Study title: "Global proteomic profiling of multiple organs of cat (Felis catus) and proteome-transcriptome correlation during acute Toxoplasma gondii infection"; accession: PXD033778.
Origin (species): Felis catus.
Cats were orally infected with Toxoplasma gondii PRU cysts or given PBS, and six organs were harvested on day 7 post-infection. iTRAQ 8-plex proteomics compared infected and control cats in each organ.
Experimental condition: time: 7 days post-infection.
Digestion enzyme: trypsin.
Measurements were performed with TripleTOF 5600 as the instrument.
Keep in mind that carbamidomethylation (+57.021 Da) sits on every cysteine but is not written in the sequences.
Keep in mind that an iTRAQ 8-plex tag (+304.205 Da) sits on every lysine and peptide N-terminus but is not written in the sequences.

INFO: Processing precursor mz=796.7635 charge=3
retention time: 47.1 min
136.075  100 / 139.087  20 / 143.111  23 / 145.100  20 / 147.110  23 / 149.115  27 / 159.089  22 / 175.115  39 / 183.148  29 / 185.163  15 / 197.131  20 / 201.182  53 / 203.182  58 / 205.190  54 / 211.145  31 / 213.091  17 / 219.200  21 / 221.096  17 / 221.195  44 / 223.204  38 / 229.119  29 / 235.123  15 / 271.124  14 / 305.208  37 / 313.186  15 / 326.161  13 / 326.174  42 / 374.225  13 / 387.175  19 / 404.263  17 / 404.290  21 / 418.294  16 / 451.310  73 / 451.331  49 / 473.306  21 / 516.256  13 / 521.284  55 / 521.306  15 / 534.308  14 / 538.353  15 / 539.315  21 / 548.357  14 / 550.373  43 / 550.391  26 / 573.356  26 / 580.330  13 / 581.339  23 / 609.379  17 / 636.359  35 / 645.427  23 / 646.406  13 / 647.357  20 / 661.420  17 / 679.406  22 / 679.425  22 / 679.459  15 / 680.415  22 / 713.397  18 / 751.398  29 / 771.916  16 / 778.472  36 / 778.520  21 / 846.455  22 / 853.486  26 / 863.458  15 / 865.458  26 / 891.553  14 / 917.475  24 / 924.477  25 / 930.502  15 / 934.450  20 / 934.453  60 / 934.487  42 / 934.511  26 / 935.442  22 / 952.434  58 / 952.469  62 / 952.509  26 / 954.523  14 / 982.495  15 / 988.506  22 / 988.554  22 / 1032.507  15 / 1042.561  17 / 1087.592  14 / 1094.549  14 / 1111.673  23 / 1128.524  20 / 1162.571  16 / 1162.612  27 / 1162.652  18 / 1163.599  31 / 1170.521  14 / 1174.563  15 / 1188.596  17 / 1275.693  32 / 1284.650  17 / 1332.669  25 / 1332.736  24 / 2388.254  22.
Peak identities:
- y4, 573.356
- y7 +ELD, 930.502
- y9 +EE, 1188.596
- y13(2+), 771.916
- y16(2+) +PLD, 934.487
- b2 +SE, 521.284
- b5 +PLD, 846.455
- b6 +A, 917.475
- b7 +A, 988.506
- b8 +V, 1087.592
- y10-17, 1284.650
- parent, 2388.254
Best candidate: SEPLDAAVIEEELDELRR
P(correct): 90%
Mods: only the fixed ones | Chemical formula: C95[13C]7H170N27[15N]O37 | Matched intensity: 11% | Backbone bonds with an ion: 8 of 17 | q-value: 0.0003 | Organism: Felis catus